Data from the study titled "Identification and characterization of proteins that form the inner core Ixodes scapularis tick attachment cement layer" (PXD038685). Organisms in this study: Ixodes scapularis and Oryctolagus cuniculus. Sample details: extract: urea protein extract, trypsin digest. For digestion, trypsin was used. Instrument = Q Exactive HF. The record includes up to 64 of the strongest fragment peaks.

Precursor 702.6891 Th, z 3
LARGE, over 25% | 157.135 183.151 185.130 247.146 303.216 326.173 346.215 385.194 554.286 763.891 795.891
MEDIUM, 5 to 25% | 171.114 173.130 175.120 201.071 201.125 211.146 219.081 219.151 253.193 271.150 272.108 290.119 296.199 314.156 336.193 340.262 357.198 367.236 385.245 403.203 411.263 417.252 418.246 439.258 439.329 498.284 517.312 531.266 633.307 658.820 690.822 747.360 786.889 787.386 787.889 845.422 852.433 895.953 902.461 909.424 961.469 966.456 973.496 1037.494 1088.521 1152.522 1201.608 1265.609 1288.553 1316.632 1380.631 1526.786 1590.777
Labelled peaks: 303.216: y2 +RK, 418.246: y3 +D, 517.312: y4 +V, 966.456: y8, 1037.494: y9 +A, 1152.522: y10 +D, 1265.609: y11 +I, 633.307: y11^2, 1380.631: y12 +D, 690.822: y12^2, 747.360: y13^2 +I, 1590.777: y14 +P, 795.891: y14^2, 852.433: y15^2 +I, 895.953: y16^2 +S, 961.469: y17^2 +M, 185.130: b2 +IA, 403.203: b4 +MS, 902.461: y8-CH4SO, 973.496: y9-CH4SO, 1088.521: y10-CH4SO, 1201.608: y11-CH4SO, 1316.632: y12-CH4SO, 658.820: y12-CH4SO^2, 763.891: y14-CH4SO^2, 786.889: y14-H2O^2, 385.194: b4-H2O, 157.135: a2, 173.130: int SI-CO, 183.151: int IP-CO, 201.071: int MS-H2O, 201.125: int SI, 211.146: int IP, 219.081: int MS, 272.108: int AMS-H2O, 290.119: int AMS, 326.173: int PID, 411.263: int SIPI, 439.258: int IPID, 554.286: int PIDID, 787.386: y14-H2O^2 iso1, 787.889: y14-H2O^2 iso2
Proposed peptide: IAMSIPIDIDAGMNM[Oxidation]VDRK (moderate, 65%); else IAMSIPIDIDAGM[Oxidation]NMVDRK (very low, 35%)
Too few site-determining ions to place the modification firmly.
Protein: Putative vitellogenin-1 (A0A4D5RFE2)
Location: 499-517
Organism: Ixodes scapularis